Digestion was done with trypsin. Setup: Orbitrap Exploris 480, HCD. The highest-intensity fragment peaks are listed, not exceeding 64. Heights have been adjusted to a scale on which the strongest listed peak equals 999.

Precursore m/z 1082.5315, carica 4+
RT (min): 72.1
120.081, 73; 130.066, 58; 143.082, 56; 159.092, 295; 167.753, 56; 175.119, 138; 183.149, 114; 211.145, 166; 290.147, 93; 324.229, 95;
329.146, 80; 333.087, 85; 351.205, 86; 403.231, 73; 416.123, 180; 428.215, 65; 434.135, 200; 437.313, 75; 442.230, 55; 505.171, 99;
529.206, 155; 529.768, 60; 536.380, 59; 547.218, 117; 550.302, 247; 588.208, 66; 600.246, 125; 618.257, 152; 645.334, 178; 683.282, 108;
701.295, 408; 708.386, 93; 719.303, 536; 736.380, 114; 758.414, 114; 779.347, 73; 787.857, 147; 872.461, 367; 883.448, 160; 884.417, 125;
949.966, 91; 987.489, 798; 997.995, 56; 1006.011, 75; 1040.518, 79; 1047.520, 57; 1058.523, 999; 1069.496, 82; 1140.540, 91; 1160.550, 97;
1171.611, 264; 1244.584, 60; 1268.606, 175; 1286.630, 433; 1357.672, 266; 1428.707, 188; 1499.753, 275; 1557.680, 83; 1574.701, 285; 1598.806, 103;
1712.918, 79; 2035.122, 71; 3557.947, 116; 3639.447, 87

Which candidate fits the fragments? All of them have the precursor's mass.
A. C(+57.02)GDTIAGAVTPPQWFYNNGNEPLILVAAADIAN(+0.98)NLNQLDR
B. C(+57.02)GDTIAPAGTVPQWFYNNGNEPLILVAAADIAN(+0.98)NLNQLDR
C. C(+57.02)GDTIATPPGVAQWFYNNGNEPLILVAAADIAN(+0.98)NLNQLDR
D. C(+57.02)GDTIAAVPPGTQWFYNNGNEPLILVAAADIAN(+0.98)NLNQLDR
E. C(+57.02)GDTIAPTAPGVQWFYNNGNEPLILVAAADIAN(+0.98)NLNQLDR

Result: C, C(+57.02)GDTIATPPGVAQWFYNNGNEPLILVAAADIAN(+0.98)NLNQLDR.

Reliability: 98%
Fragment assignments:
120.081,immonium F
143.082,int AA
159.092,immonium W
175.119,y1
183.149,int PL-CO
211.145,int PL
290.147,y2
324.229,int PLI
329.146,int AAAD
333.087,b3
351.205,int PPGV
403.231,y3
416.123,b4-H2O
428.215,y7-NH3 2+
434.135,b4
437.313,int PLIL
529.206,b5-H2O
529.768,y9 2+
536.380,int PLILV
547.218,b5
550.302,int PPGVAQ
600.246,b6-H2O
618.257,b6
645.334,y5
701.295,b7-H2O
719.303,b7
758.414,y6
872.461,y7
987.489,y8
1040.518,y9-H2O
1058.523,y9
1069.496,b11
1140.540,b12
1171.611,y10
1268.606,b13
1286.630,y11
1357.672,y12
1428.707,y13
1499.753,y14
1598.806,y15
2035.122,y19